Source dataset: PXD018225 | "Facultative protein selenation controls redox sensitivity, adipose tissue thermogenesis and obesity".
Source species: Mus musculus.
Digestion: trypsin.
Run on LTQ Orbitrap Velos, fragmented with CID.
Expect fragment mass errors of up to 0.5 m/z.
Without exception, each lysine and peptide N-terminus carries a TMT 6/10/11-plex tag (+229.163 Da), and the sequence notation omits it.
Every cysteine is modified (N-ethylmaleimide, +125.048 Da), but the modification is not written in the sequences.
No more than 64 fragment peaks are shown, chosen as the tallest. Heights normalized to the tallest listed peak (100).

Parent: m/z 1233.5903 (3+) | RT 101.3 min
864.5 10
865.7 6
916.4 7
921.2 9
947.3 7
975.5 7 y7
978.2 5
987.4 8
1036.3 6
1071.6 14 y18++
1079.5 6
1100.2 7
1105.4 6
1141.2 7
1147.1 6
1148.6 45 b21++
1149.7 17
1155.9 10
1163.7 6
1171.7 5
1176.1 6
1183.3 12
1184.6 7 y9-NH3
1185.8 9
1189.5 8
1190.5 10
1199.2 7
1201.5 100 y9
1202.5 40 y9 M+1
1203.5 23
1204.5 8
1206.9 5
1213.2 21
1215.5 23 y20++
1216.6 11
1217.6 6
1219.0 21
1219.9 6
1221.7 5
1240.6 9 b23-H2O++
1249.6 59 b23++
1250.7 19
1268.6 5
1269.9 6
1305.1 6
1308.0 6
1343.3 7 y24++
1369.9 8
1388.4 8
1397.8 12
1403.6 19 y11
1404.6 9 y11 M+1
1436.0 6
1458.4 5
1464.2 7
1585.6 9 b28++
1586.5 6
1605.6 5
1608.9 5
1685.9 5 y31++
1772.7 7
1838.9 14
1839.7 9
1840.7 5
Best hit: VAQTQAGEAAGGWTGQESLSDSDPEMWELLQR and a sodium ion in place of a proton (+21.982 Da), position not fixed by the fragments
Assignment confidence: toss-up